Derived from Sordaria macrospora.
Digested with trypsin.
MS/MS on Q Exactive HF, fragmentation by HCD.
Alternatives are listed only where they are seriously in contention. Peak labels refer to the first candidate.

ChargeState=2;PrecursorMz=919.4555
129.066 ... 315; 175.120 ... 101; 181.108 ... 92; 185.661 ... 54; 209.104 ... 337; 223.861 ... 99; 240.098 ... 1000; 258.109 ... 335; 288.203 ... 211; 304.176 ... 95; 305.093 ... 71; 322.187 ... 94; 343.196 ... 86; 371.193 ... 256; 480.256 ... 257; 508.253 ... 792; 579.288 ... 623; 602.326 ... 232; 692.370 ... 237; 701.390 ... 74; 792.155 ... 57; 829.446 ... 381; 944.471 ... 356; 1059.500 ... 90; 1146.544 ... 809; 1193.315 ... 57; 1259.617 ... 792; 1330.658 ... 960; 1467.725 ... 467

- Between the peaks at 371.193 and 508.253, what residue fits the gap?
  That is a gap of 137.060, so it matches histidine (H) (residue mass 137.059).

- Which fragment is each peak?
  175.12  y1
181.11  int(HA-CO)
209.10  int(HA)
240.10  b2-H2O
258.11  b2
288.20  y2
322.19  int(IHA)
343.20  a3
371.19  b3
480.26  a4
508.25  b4
579.29  b5
602.33  y5
692.37  b6
701.39  y6
829.45  y7
944.47  y8
1059.50  y9
1146.54  y10
1259.62  y11
1330.66  y12
1467.73  y13

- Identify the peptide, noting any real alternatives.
  #1 [Acetyl]-SQIHALSDDQVGQELR (near certain, 99%)

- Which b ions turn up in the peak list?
  b2, b3, b4, b5 and b6.

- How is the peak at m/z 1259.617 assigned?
  m/z 1259.617 is labelled y11, which refers to the last 11 residues (LSDDQVGQELR), charge 1+.